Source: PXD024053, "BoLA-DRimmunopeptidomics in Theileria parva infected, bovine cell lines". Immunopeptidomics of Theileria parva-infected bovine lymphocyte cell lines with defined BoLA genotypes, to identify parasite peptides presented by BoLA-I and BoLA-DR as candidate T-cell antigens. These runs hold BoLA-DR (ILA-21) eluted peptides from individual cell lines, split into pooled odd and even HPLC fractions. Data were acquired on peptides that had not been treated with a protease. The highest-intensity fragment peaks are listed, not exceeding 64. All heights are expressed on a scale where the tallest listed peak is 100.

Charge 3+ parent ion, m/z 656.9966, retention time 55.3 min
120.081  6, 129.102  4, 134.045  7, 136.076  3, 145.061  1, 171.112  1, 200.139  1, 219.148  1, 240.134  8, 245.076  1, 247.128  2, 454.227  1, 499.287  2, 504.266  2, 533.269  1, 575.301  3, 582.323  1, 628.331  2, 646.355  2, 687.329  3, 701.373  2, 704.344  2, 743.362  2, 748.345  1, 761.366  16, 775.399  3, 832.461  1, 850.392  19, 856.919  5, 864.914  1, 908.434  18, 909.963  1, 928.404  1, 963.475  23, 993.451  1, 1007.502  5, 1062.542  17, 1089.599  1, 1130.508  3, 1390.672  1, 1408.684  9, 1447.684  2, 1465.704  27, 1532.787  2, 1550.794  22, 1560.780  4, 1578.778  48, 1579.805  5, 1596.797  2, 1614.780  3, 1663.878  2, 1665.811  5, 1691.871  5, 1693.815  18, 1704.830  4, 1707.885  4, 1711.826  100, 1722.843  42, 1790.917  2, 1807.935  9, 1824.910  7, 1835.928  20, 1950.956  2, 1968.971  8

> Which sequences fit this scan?
GSLPENLKHLKDSMDGLD (almost certain, 99%)

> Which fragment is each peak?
[(134.045, "y1"), (145.061, "b2"), (171.112, "internal GL"), (240.134, "b3-H2O"), (247.128, "y2"), (454.227, "internal LPEN"), (582.323, "internal PENLK"), (701.373, "b13-H2O(2+)"), (743.362, "y13(2+)"), (909.963, "b17-NH3(2+)"), (993.451, "y9"), (1089.599, "b10"), (1130.508, "y10"), (1532.787, "b14-H2O"), (1550.794, "b14"), (1614.780, "y14"), (1665.811, "b15"), (1693.815, "y15-H2O"), (1704.830, "b16-H2O"), (1711.826, "y15"), (1722.843, "b16"), (1807.935, "a17"), (1824.910, "y16"), (1835.928, "b17"), (1968.971, "precursor")]

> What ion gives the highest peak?
The peak at m/z 1711.826 belongs to y15, i.e. the last 15 residues (PENLKHLKDSMDGLD), charge 1+.

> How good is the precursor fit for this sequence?
The m/z should be 656.9947 in theory, so the error is +2.9 ppm.

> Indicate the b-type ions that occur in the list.
b2, b10, b14, b15, b16 and b17.

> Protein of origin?
Ia antigen-associated invariant chain (CD74, A0A3Q1MEG8), residues 142 to 159; number of other genes with the same peptide: 1.